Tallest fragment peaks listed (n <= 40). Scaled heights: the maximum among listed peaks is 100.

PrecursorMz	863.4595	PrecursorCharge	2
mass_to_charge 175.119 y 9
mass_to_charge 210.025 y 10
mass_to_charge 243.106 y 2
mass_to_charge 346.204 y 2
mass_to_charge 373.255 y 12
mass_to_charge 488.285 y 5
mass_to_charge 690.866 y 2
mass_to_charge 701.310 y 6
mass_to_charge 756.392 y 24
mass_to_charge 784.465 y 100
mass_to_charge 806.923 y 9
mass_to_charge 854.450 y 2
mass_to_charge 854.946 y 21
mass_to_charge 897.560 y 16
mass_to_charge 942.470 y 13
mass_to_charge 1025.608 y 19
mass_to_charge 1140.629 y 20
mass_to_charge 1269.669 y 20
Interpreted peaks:
  175.12 y1 +R
  373.26 y3 +VV
  488.29 y4 +D
  784.47 y7 +PAK
  897.56 y8 +L
  1025.61 y9 +Q
  1140.63 y10 +D
  1269.67 y11 +E
  756.39 y13++ +NQ
  806.92 y14++ +T
  701.31 b6
  942.47 b8 +QL
  690.87 y12-NH3++
  854.45 precursor-H2O++
  854.95 precursor-NH3++
  243.11 internal NQ
Peptide call: LTNQEDQLPAKDVVR
Certainty: 99%
Precursor error: -0.7 ppm | Matched intensity: 96% | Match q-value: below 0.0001 | Stretches of unproven order: N3-Q4, P9-K11

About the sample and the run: Organism: Pseudomonas putida KT2440. Experimental condition: strain: PaW85 (KT2440 isogenic); material: whole cells; genotype: rluA deletion; medium: M9 glucose + casamino acids; time: mid-log phase. Enzymatic digestion was performed using trypsin. The mass spectrometer was LTQ Orbitrap XL.